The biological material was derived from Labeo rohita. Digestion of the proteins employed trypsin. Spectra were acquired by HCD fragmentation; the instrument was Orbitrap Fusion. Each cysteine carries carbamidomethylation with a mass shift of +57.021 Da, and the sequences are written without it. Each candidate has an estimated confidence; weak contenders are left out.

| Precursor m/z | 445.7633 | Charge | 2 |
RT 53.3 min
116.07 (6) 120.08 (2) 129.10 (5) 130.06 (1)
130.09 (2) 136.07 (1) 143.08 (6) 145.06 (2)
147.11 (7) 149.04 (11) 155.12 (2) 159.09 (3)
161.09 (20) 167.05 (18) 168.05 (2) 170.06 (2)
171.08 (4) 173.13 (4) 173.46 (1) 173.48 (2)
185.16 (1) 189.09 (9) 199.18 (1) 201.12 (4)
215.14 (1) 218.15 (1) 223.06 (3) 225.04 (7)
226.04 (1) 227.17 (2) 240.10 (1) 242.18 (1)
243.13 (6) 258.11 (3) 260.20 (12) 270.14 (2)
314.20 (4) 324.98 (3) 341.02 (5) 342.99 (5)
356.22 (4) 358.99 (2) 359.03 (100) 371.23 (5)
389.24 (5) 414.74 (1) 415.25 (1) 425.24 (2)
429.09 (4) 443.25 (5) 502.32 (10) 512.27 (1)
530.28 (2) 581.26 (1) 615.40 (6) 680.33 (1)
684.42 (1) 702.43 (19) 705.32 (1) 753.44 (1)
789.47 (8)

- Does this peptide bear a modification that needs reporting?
  Modifications to report: none.

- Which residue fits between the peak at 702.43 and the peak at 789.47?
  A difference of 87.04 is observed; it matches serine (S), residue mass 87.03.

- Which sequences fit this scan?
  TSSLLELK
Confidence: confident

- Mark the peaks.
  y1-18: 129.10
y1-17: 130.09
y1: 147.11
a2: 161.09
b2-18: 171.08
b2: 189.09
y2-18: 242.18
b3-18: 258.11
y2: 260.20
int(SLL): 314.20
int(LLE): 356.22
y3-18: 371.23
y3: 389.24
int(SLLE): 443.25
y4: 502.32
y5: 615.40
y6-18: 684.42
y6: 702.43
y7: 789.47

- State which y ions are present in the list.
  y1, y2, y3, y4, y5, y6 and y7.

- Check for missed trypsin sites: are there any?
  It has none.